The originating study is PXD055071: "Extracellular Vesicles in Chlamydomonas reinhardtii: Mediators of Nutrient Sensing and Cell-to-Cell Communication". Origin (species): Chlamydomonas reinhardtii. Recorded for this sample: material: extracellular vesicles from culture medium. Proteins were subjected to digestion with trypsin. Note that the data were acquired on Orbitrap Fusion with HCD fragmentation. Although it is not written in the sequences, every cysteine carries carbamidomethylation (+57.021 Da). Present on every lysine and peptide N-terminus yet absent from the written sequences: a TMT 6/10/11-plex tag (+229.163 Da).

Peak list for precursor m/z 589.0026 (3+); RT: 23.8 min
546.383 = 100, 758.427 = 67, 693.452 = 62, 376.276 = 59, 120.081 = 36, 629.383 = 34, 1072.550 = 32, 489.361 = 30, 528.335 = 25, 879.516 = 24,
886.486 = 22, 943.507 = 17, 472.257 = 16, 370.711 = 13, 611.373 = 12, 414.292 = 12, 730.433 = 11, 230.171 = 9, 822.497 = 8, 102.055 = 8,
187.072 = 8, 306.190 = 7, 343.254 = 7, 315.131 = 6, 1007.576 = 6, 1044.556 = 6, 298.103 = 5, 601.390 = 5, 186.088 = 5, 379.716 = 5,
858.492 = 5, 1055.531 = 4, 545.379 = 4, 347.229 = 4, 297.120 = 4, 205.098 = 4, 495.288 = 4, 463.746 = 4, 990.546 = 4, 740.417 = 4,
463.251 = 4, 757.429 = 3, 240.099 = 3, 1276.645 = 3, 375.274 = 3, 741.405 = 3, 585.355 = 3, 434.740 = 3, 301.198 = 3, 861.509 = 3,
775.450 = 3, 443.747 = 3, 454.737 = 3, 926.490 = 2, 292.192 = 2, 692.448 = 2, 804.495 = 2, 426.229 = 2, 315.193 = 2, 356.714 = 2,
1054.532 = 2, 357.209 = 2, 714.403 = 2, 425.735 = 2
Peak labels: 376.276 y1, 489.361 y2, 546.383 y3, 693.452 y4, 347.229 y4^2, 822.497 y5, 879.516 y6, 1007.576 y7, 343.254 b1, 414.292 b2, 528.335 b3, 629.383 b4, 758.427 b5, 886.486 b6, 943.507 b7, 1072.550 b8, 1276.645 b10, 861.509 y6-H2O, 990.546 y7-NH3, 495.288 y7-H2O^2, 611.373 b4-H2O, 740.417 b5-H2O, 741.405 b5-NH3, 1054.532 b8-H2O, 1055.531 b8-NH3, 601.390 a4, 730.433 a5, 858.492 a6, 1044.556 a8, 186.088 int(AN), 187.072 int(GE), 205.098 int(FG), 297.120 int(EQG-H2O), 315.131 int(EQG), 102.055 imm. E, 120.081 imm. F, 230.171 tag ion
Proposed peptide: LANTEQGEFGLK (very strong)
Modifications: only the fixed ones
Theoretical neutral mass: 1763.9823 Da
Share of listed intensity explained: 86%
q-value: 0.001
Source protein: Pherophorin domain-containing protein (CHLRE_02g077550v5, A8IA98)
Taxon: Chlamydomonas reinhardtii
Precursor neutral mass: 1763.986 Da